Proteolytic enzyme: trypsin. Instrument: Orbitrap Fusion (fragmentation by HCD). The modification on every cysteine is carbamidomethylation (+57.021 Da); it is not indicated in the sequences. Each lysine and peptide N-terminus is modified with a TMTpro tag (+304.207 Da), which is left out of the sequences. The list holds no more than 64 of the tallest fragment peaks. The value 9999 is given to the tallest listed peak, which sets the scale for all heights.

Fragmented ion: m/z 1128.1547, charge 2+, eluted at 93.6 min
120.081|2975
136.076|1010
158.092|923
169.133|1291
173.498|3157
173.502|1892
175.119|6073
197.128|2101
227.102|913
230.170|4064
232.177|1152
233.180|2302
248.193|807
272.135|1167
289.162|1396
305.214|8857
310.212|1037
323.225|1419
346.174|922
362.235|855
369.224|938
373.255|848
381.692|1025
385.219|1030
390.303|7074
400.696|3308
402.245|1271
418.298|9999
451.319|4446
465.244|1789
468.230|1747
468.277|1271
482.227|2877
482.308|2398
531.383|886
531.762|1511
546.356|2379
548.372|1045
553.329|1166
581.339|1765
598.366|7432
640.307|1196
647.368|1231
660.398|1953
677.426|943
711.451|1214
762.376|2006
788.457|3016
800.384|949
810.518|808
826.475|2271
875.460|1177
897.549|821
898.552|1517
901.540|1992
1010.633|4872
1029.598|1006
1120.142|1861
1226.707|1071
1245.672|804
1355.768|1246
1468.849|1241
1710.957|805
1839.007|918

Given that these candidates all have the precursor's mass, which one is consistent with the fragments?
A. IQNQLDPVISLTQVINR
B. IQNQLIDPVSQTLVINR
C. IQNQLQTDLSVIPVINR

IQNQLQTDLSVIPVINR, candidate C.

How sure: confident, 99%
Peak annotations:
418.298: b1
305.214: whole tag
598.366: y5
390.303: a1
175.119: y1
1010.633: y9
788.457: b4
546.356: b2
197.128: internal PV
901.540: b5
660.398: b3
581.339: y5-NH3
289.162: y2
169.133: internal PV-CO
402.245: y3
711.451: y6
272.135: y2-NH3
1226.707: y11
310.212: internal VIP
385.219: y3-NH3
1029.598: b6
158.092: y1-NH3
897.549: y8
810.518: y7
1245.672: b8